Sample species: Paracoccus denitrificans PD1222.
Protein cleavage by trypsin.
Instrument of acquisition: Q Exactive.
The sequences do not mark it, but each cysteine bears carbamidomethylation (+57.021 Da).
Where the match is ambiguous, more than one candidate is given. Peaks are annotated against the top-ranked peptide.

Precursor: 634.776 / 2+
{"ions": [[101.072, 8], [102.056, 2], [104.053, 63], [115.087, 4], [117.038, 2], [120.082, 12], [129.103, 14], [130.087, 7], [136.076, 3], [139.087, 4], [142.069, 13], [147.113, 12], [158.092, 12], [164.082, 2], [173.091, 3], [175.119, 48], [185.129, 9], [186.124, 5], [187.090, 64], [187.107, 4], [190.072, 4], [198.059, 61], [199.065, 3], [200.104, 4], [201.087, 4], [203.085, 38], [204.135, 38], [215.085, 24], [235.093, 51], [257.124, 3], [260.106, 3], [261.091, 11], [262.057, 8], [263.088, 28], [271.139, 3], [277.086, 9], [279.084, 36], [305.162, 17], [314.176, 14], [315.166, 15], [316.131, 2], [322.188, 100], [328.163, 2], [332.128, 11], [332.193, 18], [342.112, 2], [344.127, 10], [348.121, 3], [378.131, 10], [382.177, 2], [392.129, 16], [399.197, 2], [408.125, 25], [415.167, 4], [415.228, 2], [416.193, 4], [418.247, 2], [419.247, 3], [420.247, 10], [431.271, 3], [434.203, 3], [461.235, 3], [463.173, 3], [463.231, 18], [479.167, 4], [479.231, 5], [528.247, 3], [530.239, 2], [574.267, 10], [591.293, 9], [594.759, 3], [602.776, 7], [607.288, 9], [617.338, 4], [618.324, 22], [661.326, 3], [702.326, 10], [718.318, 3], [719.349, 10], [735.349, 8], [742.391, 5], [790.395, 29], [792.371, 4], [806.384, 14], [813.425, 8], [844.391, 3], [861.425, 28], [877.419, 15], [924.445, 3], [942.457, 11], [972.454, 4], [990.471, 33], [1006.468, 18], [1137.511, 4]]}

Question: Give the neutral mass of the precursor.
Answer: Evaluating 2 × (m/z − 1.00728) gives 1267.537 Da.

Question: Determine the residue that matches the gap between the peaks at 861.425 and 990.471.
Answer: The distance between the peaks is 129.046, which fits the residue mass of glutamate (E), 129.043.

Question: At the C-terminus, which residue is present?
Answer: K, lysine.

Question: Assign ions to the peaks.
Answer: {"y1": 147.113, "y2": 204.135, "y3": 332.193, "y4": 463.231, "y5": 591.293, "y6": 719.349, "y7": 790.395, "y8": 861.425, "y9": 990.471, "y10": 1137.511, "b2": 279.084, "b3": 408.125, "b4": 479.167, "y1-H2O": 129.103, "y1-NH3": 130.087, "y2-H2O": 186.124, "y2-NH3": 187.107, "y3-NH3": 315.166, "y5-NH3": 574.267, "y6-NH3": 702.326, "y8-NH3": 844.391, "y9-H2O": 972.454, "b2-CH4SO": 215.085, "b3-CH4SO": 344.127, "b4-CH4SO": 415.167, "p-CH4SO^2+": 602.776, "int AAQ": 271.139, "int AQQ": 328.163, "int M[Oxidation]EA": 348.121, "int AAQQ": 399.197, "imm(Q)": 101.072, "imm(E)": 102.056, "imm(M)": 104.053}

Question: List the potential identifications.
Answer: MM[Oxidation]EAAQQMQGK
Match confidence: highly likely, 90%
Lower-ranked matches: M[Oxidation]MEAAQQMQGK - less likely, 5%
The fragments leave the site open.

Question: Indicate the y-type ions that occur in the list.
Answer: y1, y2, y3, y4, y5, y6, y7, y8, y9 and y10.

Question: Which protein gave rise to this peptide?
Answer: Nucleoid-associated protein Pden_3648 (Pden_3648, A1B871), residues 13 to 23.

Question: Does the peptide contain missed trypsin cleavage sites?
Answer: No.